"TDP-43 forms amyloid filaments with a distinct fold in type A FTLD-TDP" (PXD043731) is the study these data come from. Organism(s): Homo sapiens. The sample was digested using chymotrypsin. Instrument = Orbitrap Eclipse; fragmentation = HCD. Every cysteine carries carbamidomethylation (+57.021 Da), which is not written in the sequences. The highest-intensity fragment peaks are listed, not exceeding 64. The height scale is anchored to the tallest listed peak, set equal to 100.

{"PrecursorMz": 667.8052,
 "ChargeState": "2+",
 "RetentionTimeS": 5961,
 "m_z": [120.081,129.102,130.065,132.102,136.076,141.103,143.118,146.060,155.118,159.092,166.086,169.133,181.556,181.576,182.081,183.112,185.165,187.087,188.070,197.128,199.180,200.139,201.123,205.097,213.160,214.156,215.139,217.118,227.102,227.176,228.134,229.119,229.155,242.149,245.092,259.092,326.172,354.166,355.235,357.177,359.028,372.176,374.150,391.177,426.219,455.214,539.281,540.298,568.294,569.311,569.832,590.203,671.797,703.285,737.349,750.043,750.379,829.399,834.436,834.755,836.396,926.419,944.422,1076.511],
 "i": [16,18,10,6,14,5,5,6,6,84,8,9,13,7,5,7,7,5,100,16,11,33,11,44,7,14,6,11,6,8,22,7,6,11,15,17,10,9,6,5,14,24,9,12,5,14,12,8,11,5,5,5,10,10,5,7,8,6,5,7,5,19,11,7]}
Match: QILNSSEGDWW, confident, 99%
Calculated mass: 1333.5939 Da | Observed mass: 1333.596 Da
Fragment annotation:
* 159.092 = imm(W)
* 187.087 = y1-H2O+
* 205.097 = y1+
* 214.156 = a2+
* 242.149 = b2+
* 355.235 = b3+
* 391.177 = y2+
* 539.281 = b5-NH3+
* 829.399 = b8+
* 926.419 = b9-H2O+
* 944.422 = b9+